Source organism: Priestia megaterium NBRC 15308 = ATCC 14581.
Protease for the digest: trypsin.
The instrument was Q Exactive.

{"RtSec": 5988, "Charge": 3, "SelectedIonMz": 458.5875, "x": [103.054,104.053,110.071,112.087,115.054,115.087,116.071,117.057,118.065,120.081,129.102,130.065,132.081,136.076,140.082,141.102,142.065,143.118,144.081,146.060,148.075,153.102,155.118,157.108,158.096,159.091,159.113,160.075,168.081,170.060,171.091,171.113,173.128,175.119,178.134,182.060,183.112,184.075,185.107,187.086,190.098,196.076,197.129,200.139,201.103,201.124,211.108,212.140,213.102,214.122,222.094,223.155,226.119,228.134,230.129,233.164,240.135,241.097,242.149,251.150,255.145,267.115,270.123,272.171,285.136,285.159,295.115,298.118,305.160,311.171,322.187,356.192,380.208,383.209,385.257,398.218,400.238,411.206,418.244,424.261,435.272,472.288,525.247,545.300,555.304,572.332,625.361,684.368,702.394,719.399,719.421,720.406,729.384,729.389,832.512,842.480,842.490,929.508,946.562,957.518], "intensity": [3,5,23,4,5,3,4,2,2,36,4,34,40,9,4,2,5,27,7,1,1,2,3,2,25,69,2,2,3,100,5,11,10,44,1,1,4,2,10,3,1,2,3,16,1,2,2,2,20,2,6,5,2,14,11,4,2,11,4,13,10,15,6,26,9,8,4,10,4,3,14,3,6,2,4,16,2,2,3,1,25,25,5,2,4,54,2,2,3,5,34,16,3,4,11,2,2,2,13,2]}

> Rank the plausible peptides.
* WAGINIFHLFR (prob. 99%)

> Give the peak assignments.
| m/z | ion |
|---|---|
| 110.071 | immonium H |
| 112.087 | immonium R-NH3 |
| 120.081 | immonium F |
| 157.108 | y1-H2O |
| 159.091 | immonium W |
| 175.119 | y1 |
| 230.129 | a2 |
| 242.149 | int. AGI |
| 305.160 | y2-NH3 |
| 322.187 | y2 |
| 356.192 | int. AGIN |
| 398.218 | int. IFH |
| 418.244 | y3-NH3 |
| 435.272 | y3 |
| 525.247 | b5-NH3 |
| 555.304 | y4-NH3 |
| 572.332 | y4 |
| 719.399 | y5 |
| 929.508 | y7-NH3 |

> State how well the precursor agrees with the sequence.
The mass error is +0.2 ppm, as the calculated m/z is 458.5874.

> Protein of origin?
Glutamate:protein symporter (CIB87_27275, A0AA86I9D8), residues 247 to 257 (other genes whose proteins hold it: 5).

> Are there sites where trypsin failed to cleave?
No site was missed.